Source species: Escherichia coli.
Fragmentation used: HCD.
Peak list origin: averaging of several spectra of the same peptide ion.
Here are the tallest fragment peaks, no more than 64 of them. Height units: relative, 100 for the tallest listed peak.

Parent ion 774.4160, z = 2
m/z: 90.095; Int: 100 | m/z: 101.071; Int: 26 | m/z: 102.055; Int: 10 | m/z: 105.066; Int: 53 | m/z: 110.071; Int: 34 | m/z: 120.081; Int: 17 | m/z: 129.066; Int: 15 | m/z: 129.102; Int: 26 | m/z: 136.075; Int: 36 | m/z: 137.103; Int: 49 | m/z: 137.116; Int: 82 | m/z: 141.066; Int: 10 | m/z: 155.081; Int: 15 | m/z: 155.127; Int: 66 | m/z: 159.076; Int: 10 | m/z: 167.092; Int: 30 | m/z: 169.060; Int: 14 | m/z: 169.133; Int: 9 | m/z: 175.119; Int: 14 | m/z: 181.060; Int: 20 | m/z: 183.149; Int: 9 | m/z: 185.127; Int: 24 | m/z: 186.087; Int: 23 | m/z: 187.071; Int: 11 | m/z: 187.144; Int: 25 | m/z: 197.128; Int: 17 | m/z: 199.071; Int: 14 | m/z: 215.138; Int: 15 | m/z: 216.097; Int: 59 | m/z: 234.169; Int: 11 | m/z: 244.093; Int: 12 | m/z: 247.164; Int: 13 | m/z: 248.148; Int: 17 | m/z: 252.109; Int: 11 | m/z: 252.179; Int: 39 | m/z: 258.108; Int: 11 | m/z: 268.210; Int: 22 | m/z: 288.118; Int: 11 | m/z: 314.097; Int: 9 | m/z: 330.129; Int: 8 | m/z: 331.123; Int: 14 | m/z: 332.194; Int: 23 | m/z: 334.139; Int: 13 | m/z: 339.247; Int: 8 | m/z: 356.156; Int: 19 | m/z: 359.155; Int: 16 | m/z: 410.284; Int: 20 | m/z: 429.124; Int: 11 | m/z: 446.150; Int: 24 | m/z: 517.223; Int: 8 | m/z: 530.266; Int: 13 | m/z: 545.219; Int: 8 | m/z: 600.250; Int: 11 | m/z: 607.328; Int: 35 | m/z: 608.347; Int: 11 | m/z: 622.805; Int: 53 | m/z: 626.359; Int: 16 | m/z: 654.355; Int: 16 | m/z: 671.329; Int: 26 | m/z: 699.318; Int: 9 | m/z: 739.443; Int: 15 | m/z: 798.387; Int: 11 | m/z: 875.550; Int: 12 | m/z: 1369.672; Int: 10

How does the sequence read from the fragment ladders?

The precursor ion (m/z 774.4160, charge 2+) has a neutral mass of 1546.817 Da.

y ladder from the C-terminus, baseline water + proton = 19.018:
y1 155.127: +136.109 = K(+8.01)
y2 268.210: +113.083 = L/I
y3 339.247: +71.037 = A
y4 410.284: +71.037 = A
y6 626.359: +216.075 = a gap, perhaps C + L/I, or D + T, or E + S
y7 739.443: +113.084 = L/I
y8 875.550: +136.107 = K(+8.01)
Remainder from the last y ion to MH+: 672.27 = a gap of unknown composition

b series, read from the N-terminus, starting from a proton (1.007):
b2 216.097: +215.090 = a gap, perhaps N + T, or Q + S
b3 331.123: +115.026 = D
b4 446.150: +115.027 = D
b5 545.219: +99.069 = V

b 545.219 plus y 875.550 differs from the neutral mass plus two protons by 128.06 = Q

These steps get as far as [gap 215.090]DDVQK(+8.01)L[gap 216.075]AALK(+8.01), leaving the gaps open. I and L are not distinguished.

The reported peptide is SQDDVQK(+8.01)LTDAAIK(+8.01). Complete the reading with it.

SQ weighs 215.091, for the gap of 215.090.
TD weighs 216.075, for the gap of 216.075.
Calculated mass 1546.817 Da; observed 1546.817 Da.

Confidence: near certain
Fragment matches:
101.07: imm(Q)
137.12: y1-H2O
155.13: y1
199.07: b2-NH3
216.10: b2
258.11: internal DAA
268.21: y2
288.12: internal TDA
314.10: b3-NH3
330.13: internal DDV
331.12: b3
339.25: y3
359.16: internal TDAA
410.28: y4
429.12: b4-NH3
446.15: b4
517.22: a5
545.22: b5
608.35: y6-H2O
626.36: y6
739.44: y7
875.55: y8